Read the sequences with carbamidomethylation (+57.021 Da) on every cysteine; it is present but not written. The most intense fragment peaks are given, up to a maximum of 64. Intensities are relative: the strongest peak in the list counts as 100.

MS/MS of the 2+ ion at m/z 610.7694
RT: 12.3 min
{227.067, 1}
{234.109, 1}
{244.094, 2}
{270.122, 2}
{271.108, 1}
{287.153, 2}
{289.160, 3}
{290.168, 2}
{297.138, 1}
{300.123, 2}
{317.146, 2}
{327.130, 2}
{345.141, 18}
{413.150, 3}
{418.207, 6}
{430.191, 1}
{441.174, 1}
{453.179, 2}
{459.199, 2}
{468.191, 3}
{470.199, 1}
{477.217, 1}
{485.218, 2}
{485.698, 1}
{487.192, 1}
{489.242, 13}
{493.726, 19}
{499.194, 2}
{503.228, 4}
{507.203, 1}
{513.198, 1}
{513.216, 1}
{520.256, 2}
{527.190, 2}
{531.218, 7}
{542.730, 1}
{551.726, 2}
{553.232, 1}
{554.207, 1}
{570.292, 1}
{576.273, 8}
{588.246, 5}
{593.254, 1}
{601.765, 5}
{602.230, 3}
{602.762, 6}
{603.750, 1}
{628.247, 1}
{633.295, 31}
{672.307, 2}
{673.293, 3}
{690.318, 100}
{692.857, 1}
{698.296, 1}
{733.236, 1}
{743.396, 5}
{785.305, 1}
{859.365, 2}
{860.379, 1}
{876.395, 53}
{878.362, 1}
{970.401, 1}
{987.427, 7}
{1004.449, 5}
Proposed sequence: TDQWGGSAENR
Certainty: very strong, 99%
Also possible: nothing close
Calculated mass: 1219.5218 Da | Precursor error: +2.0 ppm | Share of listed intensity explained: 82% | Measured neutral mass: 1219.524 Da | Residues the ladder does not order: T1-D2, N10-R11
Annotation: 690.318 = y7 | 876.395 = y8 | 633.295 = y6 | 493.726 = y9-H2O++ | 345.141 = b3 | 489.242 = y4 | 576.273 = y5 | 531.218 = b4 | 987.427 = y9-NH3 | 418.207 = y3 | 601.765 = prec-H2O++ | 588.246 = b5 | 1004.449 = y9 | 503.228 = a4 | 289.160 = y2 | 673.293 = y7-NH3 | 672.307 = y7-H2O | 859.365 = y8-NH3 | 244.094 = int DQ | 551.726 = y10-NH3++ | 317.146 = y6++ | 327.130 = b3-H2O | 487.192 = int DQWG | 513.216 = b4-H2O | 430.191 = y8-NH3++

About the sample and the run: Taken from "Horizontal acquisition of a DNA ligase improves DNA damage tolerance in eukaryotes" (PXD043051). Derived from Adineta vaga. The peptides result from digestion with trypsin. Acquisition was done on timsTOF Pro.